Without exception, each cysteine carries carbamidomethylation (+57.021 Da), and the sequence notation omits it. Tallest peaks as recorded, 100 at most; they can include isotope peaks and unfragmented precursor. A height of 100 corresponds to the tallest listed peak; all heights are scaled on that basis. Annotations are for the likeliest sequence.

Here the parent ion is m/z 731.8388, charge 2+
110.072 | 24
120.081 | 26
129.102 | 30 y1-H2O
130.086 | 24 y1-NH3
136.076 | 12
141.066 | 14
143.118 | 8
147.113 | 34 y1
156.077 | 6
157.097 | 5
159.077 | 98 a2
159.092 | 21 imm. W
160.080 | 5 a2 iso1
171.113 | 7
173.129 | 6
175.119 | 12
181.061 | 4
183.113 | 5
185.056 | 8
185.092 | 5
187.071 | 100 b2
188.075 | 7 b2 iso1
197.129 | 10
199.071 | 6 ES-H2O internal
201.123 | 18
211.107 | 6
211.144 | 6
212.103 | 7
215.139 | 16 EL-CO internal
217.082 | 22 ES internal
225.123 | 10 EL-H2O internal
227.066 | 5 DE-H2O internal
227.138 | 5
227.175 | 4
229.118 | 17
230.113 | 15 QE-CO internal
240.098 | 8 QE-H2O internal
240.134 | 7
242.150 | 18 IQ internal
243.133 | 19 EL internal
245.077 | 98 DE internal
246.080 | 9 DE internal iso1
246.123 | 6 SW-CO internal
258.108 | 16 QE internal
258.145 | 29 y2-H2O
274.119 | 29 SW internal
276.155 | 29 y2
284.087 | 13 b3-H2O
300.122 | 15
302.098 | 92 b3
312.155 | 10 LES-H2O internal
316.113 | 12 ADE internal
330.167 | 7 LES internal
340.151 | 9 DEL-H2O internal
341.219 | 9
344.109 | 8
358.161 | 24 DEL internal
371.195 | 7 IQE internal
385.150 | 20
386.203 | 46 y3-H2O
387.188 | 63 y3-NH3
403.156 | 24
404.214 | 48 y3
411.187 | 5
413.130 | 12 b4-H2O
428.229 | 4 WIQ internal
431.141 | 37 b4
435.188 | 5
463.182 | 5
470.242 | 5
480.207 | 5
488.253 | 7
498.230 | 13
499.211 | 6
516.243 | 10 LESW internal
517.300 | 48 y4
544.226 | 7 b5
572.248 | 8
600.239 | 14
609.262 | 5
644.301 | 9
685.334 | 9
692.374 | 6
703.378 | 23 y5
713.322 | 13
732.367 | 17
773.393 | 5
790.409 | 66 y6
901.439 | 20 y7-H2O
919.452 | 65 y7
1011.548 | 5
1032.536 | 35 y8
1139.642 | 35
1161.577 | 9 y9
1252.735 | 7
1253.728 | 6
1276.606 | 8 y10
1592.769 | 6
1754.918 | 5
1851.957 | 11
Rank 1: DADELESWIQEK [confident, 99%]
PTMs: none | Precursor mass error: +0.5 ppm | Cleavages seen: 10 of 11 | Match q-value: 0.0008

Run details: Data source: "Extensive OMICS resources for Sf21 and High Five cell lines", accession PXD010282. The study's record names Spodoptera frugiperda and Trichoplusia ni. Sample conditions: strain: Sf21; material: cells; extract: tryptic peptides, high pH reversed-phase prefractionated; method: MaxQuant Andromeda peak list, HCD FTMS. Peptides were generated by digestion with trypsin. Processing: isotope clusters collapsed and converted to charge 1; other peaks left as measured.